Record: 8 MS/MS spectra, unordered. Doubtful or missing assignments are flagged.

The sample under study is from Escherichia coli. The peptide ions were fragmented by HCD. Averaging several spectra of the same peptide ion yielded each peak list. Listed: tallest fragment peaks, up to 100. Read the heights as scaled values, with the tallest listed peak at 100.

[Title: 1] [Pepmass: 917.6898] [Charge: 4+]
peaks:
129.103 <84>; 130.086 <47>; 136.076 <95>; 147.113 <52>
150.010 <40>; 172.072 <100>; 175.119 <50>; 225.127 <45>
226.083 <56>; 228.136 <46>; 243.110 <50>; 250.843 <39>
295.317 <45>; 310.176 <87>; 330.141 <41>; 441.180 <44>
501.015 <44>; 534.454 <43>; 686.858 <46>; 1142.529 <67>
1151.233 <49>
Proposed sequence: NGAEGVGLYRTEFLFMDRDALPTEEEQFAAYK
Estimated confidence: 60%
Could also be: anything else [40%]
Annotated peaks: 129.103 y1-H2O+, 130.086 y1-NH3+, 136.076 imm(Y), 147.113 y1+, 172.072 b2+, 226.083 b3-NH3+, 243.110 b3+, 310.176 y2+

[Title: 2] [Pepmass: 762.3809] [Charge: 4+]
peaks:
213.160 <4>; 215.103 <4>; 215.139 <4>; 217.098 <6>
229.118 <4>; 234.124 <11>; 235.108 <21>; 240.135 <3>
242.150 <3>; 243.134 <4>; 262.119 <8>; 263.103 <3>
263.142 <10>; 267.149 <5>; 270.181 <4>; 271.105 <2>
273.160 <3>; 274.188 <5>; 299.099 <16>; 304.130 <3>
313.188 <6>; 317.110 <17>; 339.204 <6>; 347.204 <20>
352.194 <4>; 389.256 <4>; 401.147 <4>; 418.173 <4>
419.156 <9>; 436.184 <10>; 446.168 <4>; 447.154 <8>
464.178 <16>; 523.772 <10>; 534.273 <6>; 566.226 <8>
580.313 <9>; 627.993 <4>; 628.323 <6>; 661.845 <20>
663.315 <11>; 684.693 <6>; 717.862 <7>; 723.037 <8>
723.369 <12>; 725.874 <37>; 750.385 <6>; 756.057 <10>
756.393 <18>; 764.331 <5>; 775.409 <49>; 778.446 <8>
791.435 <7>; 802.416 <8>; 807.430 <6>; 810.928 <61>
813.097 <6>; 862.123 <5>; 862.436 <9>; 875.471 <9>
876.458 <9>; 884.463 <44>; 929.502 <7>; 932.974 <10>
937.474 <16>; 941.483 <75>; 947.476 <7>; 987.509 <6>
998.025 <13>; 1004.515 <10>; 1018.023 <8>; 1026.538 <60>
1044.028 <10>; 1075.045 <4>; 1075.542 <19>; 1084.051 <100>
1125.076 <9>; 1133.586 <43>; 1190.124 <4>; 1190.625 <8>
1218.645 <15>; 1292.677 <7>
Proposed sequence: NSN(deam)FFGLVDGLNFAVQYLGKNERDTAR
Estimated confidence: 50%
Could also be: N(deam)SNFFGLVDGLNFAVQYLGKNERDTAR [45%]
The fragments leave the site open.
Annotated peaks (best match): 213.160 internal LV, 215.103 internal VD, 234.124 internal NF-CO, 235.108 internal N(deam)F-CO, 262.119 internal NF, 263.103 internal N(deam)F, 270.181 internal GLV, 299.099 b3-H2O+, 317.110 b3+, 347.204 y3+, 436.184 a4+, 446.168 b4-H2O+, 447.154 b4-NH3+, 464.178 b4+, 523.772 y9++, 580.313 y10++, 627.993 y16+++, 628.323 y16+++ M+1, 661.845 y11++, 684.693 y18+++, 723.037 y19+++, 723.369 y19+++ M+1, 725.874 y12++, 756.057 y20+++, 756.393 y20+++ M+1, 764.331 b7-NH3+, 775.409 y13++, 802.416 y14-NH3++, 810.928 y14++, 862.436 b23+++, 884.463 y15++, 932.974 y16-NH3++, 941.483 y16++, 998.025 y17++, 1018.023 y18-NH3++, 1026.538 y18++, 1075.045 y19-H2O++, 1075.542 y19-NH3++, 1084.051 y19++, 1125.076 y20-NH3++, 1133.586 y20++, 1190.124 y21++, 1190.625 y21++ M+1, 1218.645 y22++

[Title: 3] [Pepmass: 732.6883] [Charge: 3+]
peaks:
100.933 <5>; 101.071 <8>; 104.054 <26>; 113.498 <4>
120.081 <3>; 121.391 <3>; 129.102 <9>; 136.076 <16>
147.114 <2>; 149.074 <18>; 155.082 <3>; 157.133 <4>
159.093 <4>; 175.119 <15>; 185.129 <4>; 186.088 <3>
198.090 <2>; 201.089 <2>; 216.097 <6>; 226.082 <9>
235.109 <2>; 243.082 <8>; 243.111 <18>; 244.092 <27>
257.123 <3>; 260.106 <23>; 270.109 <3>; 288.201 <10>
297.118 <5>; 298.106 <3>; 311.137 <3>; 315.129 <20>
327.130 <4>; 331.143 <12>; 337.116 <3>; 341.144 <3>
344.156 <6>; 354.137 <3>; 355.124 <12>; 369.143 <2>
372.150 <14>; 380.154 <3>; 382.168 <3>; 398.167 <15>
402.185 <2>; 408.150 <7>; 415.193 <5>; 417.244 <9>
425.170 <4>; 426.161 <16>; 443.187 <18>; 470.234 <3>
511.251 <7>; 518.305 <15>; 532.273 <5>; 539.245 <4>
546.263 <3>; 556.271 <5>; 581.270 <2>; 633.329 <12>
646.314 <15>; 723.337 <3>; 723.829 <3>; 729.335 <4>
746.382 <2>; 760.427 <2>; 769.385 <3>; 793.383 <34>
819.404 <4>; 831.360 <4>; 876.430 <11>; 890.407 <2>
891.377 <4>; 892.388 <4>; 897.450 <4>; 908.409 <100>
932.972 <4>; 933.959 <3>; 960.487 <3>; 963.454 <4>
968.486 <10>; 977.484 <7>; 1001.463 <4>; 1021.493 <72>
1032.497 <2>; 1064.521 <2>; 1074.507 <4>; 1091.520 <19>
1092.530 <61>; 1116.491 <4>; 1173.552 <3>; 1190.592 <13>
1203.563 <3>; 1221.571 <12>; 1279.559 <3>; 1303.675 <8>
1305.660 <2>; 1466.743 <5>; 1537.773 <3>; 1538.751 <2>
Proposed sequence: MQAAGAQ(deam)AYLVNTGWN(deam)GTGKR
Estimated confidence: 90%
Could also be: nothing close
Annotated peaks: 101.071 imm(Q), 104.054 imm(M), 136.076 imm(Y), 159.093 imm(W), 175.119 y1+, 198.090 internal GTG-H2O, 216.097 internal GTG, 243.082 b2-NH3+, 260.106 b2+, 331.143 b3+, 402.185 b4+, 518.305 y5+, 546.263 y10++, 633.329 y6+, 646.314 y19+++, 769.385 y14++, 819.404 y7+, 876.430 y8+, 977.484 y9+, 1091.520 y10+, 1173.552 y11-NH3+, 1190.592 y11+, 1303.675 y12+, 1466.743 y13+, 1537.773 y14+, 1538.751 y14+ M+1

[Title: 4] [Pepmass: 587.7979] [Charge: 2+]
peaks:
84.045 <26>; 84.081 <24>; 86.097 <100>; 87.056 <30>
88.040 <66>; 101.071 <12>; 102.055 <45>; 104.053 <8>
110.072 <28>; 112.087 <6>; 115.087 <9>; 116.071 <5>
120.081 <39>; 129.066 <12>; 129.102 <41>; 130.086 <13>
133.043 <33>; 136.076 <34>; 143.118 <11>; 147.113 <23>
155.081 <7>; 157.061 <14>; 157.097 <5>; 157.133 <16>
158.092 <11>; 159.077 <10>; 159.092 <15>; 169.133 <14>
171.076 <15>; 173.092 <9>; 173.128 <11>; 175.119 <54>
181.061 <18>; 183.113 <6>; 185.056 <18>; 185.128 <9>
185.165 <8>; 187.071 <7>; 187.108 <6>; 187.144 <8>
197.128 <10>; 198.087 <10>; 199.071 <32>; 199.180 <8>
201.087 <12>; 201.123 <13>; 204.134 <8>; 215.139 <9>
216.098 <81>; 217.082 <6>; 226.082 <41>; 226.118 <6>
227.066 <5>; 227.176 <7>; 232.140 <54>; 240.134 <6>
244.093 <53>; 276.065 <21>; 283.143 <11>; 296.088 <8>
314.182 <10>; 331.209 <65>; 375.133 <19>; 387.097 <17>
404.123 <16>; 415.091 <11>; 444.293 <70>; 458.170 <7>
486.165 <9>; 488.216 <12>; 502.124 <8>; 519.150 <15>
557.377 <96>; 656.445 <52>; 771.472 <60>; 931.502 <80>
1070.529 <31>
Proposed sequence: NEC(cam)DVLIVGR
Estimated confidence: 99%
Could also be: nothing close
Annotated peaks: 84.045 imm(E-H2O), 86.097 imm(L/I), 87.056 a1+, 88.040 imm(D), 102.055 imm(E), 112.087 imm(R-NH3), 129.102 internal VG-CO, 133.043 imm(C(cam)), 157.097 internal VG, 158.092 y1-NH3+, 175.119 y1+, 199.180 internal LI-CO, 216.098 a2+, 226.082 b2-H2O+, 227.066 b2-NH3+, 227.176 internal LI, 232.140 y2+, 244.093 b2+, 276.065 internal C(cam)D, 314.182 y3-NH3+, 331.209 y3+, 375.133 internal C(cam)DV, 387.097 b3-NH3+, 404.123 b3+, 444.293 y4+, 488.216 internal C(cam)DVL, 502.124 b4-NH3+, 519.150 b4+, 557.377 y5+, 656.445 y6+, 771.472 y7+, 931.502 y8+

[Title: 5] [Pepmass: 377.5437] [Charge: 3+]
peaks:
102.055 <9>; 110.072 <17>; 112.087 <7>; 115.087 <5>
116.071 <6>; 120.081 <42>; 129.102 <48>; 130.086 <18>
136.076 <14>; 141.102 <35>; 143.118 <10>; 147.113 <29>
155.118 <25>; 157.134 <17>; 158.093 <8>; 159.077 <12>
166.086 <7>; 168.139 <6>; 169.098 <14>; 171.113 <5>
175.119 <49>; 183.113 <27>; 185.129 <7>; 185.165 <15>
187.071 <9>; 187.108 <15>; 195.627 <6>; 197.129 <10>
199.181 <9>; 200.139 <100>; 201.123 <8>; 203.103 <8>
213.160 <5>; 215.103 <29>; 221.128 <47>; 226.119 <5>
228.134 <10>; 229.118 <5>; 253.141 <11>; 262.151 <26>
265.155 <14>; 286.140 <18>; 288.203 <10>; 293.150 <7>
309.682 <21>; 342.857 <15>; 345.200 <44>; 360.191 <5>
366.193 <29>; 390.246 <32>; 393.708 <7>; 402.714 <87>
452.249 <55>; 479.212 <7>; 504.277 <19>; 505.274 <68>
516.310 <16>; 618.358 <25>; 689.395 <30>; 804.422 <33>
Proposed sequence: NIVDAIDKSR
Estimated confidence: 99%
Could also be: nothing close
Annotated peaks: 112.087 imm(R-NH3), 157.134 internal AI-CO, 158.093 y1-NH3+, 159.077 internal DA-CO, 175.119 y1+, 185.129 internal AI, 185.165 internal IV-CO, 187.071 internal DA, 187.108 internal VD-CO, 195.627 y3++, 200.139 a2+, 201.123 internal ID-CO, 213.160 internal IV, 215.103 internal VD, 228.134 b2+, 229.118 internal ID, 253.141 y4++, 262.151 y2+, 286.140 internal VDA, 309.682 y5++, 345.200 y6++, 390.246 y3+, 393.708 y7-H2O++, 402.714 y7++, 452.249 y8++, 505.274 y4+, 618.358 y5+, 689.395 y6+, 804.422 y7+

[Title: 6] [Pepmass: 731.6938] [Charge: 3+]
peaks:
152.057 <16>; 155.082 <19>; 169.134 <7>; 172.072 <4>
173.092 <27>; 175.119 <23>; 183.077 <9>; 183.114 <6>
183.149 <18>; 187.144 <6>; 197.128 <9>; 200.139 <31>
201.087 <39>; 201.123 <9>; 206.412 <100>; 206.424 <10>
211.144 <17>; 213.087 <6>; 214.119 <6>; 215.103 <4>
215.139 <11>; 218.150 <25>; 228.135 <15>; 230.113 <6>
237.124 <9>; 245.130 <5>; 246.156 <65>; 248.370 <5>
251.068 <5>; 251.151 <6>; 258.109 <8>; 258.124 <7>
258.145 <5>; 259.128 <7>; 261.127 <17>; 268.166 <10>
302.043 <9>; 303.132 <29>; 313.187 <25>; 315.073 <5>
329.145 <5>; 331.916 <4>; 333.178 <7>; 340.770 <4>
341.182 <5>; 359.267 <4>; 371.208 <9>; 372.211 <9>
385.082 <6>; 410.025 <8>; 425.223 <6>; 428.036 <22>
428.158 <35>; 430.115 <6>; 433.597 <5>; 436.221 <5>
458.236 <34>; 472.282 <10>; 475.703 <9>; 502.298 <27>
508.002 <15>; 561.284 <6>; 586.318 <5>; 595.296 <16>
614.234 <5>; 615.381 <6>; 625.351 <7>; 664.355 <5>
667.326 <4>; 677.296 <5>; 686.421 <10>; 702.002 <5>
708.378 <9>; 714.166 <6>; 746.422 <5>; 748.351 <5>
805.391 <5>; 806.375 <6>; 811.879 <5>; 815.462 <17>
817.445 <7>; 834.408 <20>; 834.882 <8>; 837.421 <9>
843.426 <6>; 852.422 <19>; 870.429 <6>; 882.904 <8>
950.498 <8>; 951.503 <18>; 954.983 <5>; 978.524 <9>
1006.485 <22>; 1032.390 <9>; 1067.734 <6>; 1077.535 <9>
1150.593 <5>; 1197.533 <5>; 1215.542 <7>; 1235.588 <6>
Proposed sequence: NITDGIQSQEEYEALGNIAK
Estimated confidence: 90%
Could also be: nothing close
Annotated peaks: 200.139 a2+, 201.123 y2-NH3+, 218.150 y2+, 228.135 b2+, 502.298 y5+, 615.381 y6+, 686.421 y7+, 815.462 y8+, 978.524 y9+, 1197.533 b11-H2O+, 1215.542 b11+

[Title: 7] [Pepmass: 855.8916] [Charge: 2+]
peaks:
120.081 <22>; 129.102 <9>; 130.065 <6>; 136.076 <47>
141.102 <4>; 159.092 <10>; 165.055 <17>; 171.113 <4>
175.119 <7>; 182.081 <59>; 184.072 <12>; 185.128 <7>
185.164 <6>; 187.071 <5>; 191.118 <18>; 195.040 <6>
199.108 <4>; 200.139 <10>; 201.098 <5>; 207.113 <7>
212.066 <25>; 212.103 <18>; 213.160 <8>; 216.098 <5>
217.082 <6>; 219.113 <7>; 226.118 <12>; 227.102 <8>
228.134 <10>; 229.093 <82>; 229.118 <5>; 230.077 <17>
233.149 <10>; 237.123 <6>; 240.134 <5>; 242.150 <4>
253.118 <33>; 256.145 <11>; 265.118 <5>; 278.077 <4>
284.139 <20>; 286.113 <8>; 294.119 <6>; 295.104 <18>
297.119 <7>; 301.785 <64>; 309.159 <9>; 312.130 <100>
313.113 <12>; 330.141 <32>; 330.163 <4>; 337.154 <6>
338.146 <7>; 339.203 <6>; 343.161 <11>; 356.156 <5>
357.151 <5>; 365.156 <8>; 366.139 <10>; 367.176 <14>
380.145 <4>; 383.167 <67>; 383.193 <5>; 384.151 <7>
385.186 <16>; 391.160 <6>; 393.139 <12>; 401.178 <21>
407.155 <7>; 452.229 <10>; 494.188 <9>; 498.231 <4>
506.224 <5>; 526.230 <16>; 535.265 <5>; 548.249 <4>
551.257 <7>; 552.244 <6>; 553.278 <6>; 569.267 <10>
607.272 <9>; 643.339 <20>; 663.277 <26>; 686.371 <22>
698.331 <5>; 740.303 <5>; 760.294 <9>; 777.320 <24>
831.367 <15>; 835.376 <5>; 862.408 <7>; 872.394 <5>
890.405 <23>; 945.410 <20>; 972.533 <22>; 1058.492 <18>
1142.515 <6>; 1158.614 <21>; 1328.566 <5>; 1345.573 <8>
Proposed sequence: NNTAPAPWTYDNIAY
Estimated confidence: 99%
Could also be: nothing close
Annotated peaks: 136.076 imm(Y), 159.092 imm(W), 182.081 y1+, 201.098 a2+, 212.066 b2-NH3+, 229.093 b2+, 240.134 internal APA, 253.118 y2+, 312.130 b3-H2O+, 313.113 b3-NH3+, 330.141 b3+, 343.161 internal DNI, 367.176 internal PWT-H2O, 380.145 internal TYD, 383.167 b4-H2O+, 384.151 b4-NH3+, 385.186 internal PWT, 393.139 internal YDN, 401.178 b4+, 452.229 internal PAPW, 494.188 internal TYDN, 498.231 b5+, 506.224 internal YDNI, 548.249 internal PWTY, 551.257 b6-H2O+, 552.244 b6-NH3+, 553.278 internal PAPWT, 569.267 b6+, 663.277 internal PWTYD, 777.320 internal PWTYDN, 835.376 b8-NH3+, 1142.515 y9+, 1345.573 b12+

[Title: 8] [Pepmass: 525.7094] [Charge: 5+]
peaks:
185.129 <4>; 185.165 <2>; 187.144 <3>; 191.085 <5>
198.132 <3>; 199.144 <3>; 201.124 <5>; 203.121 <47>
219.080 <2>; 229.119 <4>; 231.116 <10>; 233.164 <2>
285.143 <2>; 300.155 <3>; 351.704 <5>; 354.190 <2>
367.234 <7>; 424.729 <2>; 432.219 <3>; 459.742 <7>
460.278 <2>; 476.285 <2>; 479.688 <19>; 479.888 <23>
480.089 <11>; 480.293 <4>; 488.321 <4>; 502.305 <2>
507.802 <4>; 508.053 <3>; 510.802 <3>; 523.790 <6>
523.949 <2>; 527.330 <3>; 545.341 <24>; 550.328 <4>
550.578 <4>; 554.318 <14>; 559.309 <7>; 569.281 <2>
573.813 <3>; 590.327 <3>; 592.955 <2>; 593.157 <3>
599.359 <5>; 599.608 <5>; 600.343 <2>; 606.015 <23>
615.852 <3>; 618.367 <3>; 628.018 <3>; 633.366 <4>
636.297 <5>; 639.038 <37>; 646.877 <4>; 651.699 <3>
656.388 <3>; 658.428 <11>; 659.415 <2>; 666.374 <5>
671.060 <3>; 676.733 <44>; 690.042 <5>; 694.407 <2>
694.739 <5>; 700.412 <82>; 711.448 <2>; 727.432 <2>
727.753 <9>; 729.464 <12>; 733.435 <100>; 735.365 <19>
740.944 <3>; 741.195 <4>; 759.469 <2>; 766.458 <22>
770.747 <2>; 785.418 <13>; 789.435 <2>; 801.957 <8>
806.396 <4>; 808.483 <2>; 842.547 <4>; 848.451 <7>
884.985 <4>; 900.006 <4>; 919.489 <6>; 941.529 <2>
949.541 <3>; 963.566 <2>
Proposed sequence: MVPVVALVGRPNVGKSTLFNRLTR
Estimated confidence: 99%
Could also be: nothing close
Annotated peaks: 185.129 internal AL, 199.144 internal VV, 203.121 a2+, 231.116 b2+, 367.234 internal PVVA, 460.278 y7++, 479.688 y22^5, 479.888 y22^5 M+1, 480.089 y22^5 M+2, 480.293 y22^5 M+3, 510.802 y8++, 554.318 y9++, 606.015 y16+++, 618.367 y10++, 639.038 y17+++, 646.877 y11++, 676.733 y18+++, 700.412 y19+++, 733.435 y20+++, 766.458 y21+++, 789.435 y6-NH3+, 801.957 y14++, 900.006 y16-NH3++, 949.541 y17-NH3++